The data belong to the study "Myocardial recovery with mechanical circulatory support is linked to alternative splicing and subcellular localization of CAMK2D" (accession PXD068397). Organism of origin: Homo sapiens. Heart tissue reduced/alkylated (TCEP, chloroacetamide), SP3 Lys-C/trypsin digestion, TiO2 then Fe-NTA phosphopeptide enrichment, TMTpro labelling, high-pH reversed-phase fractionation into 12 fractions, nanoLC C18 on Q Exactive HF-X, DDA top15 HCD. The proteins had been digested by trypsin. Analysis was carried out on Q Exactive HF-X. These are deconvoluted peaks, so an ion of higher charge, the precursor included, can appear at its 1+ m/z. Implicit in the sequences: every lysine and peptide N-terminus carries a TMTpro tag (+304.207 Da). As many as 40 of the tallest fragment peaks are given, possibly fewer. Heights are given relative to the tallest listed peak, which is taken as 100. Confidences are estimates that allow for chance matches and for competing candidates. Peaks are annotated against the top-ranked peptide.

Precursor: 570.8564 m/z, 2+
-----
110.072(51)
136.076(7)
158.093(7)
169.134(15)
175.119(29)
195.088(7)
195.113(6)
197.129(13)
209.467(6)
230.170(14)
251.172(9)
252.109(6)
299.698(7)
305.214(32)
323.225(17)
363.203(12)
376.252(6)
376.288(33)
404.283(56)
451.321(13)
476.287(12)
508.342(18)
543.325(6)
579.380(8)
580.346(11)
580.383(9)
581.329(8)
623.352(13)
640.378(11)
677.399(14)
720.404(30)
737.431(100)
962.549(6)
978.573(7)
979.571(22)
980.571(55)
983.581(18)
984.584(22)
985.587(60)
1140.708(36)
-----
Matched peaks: 175.119: y1, 543.325: y5, 640.378: y6, 737.431: y7, 404.283: b1, 158.093: y1-NH3, 623.352: y6-NH3, 720.404: y7-NH3, 580.383: b3-H2O, 376.288: a1, 1140.708: p, 363.203: int PPPA, 476.287: int PPPAL, 305.214: tag ion
Best candidate: VPPPALSR
Match confidence: near certain, 99%
Molecular formula: C46[13C]7H90N12[15N]2O13 | Matched intensity: 48% | Backbone bonds with an ion: 4 of 7 | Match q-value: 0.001 | Protein match: Eukaryotic translation initiation factor 3 subunit A (EIF3A, Q14152) | Position in protein: 1330-1337 | Precursor neutral mass: 1139.698 Da | Residues the ladder does not order: P4-S7